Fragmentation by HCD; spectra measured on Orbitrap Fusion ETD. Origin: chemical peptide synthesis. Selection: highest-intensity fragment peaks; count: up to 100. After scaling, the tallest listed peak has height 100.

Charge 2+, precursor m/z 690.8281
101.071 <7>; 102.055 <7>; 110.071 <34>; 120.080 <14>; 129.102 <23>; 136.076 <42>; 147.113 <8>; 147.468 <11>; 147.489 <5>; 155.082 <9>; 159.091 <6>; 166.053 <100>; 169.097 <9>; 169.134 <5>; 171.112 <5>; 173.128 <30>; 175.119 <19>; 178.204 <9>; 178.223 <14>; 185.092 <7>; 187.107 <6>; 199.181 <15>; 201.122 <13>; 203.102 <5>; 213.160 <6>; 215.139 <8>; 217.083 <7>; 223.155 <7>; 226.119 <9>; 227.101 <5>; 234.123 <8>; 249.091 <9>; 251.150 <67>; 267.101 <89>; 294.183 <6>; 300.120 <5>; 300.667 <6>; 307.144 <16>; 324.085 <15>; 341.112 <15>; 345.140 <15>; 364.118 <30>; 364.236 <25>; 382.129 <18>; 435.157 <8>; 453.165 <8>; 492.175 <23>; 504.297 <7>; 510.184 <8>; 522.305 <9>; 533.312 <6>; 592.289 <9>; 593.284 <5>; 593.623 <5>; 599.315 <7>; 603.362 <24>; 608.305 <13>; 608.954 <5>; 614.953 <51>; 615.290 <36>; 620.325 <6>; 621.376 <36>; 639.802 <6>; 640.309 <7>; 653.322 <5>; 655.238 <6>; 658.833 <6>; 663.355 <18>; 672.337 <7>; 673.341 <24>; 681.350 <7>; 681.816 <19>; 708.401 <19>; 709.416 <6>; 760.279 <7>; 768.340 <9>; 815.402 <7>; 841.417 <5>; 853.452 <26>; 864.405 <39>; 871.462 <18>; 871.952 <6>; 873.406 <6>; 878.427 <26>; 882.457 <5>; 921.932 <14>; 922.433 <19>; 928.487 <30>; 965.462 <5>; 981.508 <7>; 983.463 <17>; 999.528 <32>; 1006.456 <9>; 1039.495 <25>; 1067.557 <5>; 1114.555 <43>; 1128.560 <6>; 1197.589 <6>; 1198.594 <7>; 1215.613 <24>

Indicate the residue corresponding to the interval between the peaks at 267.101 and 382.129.
The spacing comes out at 115.028. That corresponds to aspartate (D), residue mass 115.027.

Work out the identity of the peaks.
- y_1-64, 102.055
- H immonium, 110.071
- Y immonium, 136.076
- y_1, 166.053
- VS-18 internal, 169.097
- LG internal, 171.112
- TV-28 internal, 173.128
- VS internal, 187.107
- TV internal, 201.122
- y_2-64, 203.102
- DT internal, 217.083
- a_2, 223.155
- y_2-18, 249.091
- b_2, 251.150
- y_2, 267.101
- GADT internal, 345.140
- y_3-18, 364.118
- b_3, 364.236
- y_3, 382.129
- y_4-18, 435.157
- y_4, 453.165
- y_5-18, 492.175
- b_5-18, 504.297
- y_5, 510.184
- b_5, 522.305
- b_6-18, 603.362
- b_12^2+, 608.305
- b_6, 621.376
- y_6-18, 655.238
- p-64^2+, 658.833
- p-18^2+, 681.816
- b_7, 708.401
- b_7 iso1, 709.416
- y_7, 760.279
- b_8-18, 853.452
- b_8, 871.462
- b_9, 928.487
- b_10-18, 981.508
- b_10, 999.528
- b_11, 1114.555
- b_12-18, 1197.589
- b_12-18 iso1, 1198.594
- b_12, 1215.613

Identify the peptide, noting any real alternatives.
LHLGTVSYGADTM[Oxidation] - 99%

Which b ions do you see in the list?
b2, b3, b5, b6, b7, b8, b9, b10, b11 and b12.